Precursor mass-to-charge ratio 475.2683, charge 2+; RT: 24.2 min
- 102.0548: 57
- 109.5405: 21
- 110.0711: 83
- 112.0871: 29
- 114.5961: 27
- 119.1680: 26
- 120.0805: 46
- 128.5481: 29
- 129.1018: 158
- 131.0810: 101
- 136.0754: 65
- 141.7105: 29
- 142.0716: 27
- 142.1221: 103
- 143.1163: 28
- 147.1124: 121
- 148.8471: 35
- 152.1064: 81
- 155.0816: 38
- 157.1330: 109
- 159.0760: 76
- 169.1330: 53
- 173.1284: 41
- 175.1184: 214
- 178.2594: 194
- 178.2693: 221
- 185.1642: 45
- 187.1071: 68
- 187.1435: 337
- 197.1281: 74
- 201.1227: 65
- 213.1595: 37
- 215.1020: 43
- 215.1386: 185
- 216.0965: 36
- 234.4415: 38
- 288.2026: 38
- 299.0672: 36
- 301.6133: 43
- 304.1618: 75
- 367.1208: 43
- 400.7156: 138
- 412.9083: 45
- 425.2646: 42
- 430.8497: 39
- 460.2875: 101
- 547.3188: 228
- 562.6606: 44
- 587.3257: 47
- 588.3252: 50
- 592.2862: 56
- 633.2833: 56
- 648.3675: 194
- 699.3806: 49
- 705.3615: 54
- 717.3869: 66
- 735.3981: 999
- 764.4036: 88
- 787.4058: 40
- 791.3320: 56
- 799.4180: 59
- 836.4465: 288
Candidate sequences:
- LTSTSAITR, confident
Calculated mass: 948.5240 Da | Backbone bonds with an ion: 6 of 8 | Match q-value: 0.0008 | Precursor neutral mass: 948.522 Da
Assigned peaks: imm R-NH3 (112.09), int SA-CO (131.08), int SA (159.08), y1+ (175.12), a2+ (187.14), b2-H2O+ (197.13), b2+ (215.14), y4+ (460.29), y5+ (547.32), y6+ (648.37), y7-H2O+ (717.39), y7+ (735.40), y8+ (836.45)

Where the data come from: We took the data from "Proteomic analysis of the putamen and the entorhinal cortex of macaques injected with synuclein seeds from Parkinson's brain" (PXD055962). Experimental condition: organism: Papio (baboon). Proteins were digested with trypsin. Precursors were fragmented using HCD; instrument: Orbitrap Fusion Lumos.